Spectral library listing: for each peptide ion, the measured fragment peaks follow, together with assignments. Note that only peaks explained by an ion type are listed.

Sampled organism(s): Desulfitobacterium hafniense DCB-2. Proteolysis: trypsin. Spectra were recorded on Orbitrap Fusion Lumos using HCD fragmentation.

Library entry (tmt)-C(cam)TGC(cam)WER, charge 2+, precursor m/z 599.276
175.121 1.000 [y1] | 708.307 0.939 [b4] | 159.093 0.869 [imm W] | 230.172 0.830 [intact tag]
680.312 0.625 [a4] | 548.275 0.306 [b3] | 390.205 0.271 [b1] | 808.347 0.267 [y6]
866.389 0.265 [a5] | 158.094 0.254 [y1-NH3] | 362.210 0.221 [a1] | 133.044 0.208 [imm C(cam)]
894.382 0.182 [b5] | 491.253 0.166 [b2] | 707.299 0.155 [y5] | 319.110 0.144 [internal TGC(cam)]
287.138 0.102 [y2-NH3] | 112.088 0.097 [imm R-NH3] | 473.219 0.097 [y3-NH3] | 463.259 0.088 [a2]
1023.435 0.082 [b6] | 995.438 0.078 [a6] | 304.164 0.077 [y2] | 490.245 0.073 [y3]
404.141 0.049 [internal GC(cam)W] | 157.110 0.049 [y1-H2O]
P(correct): 0.99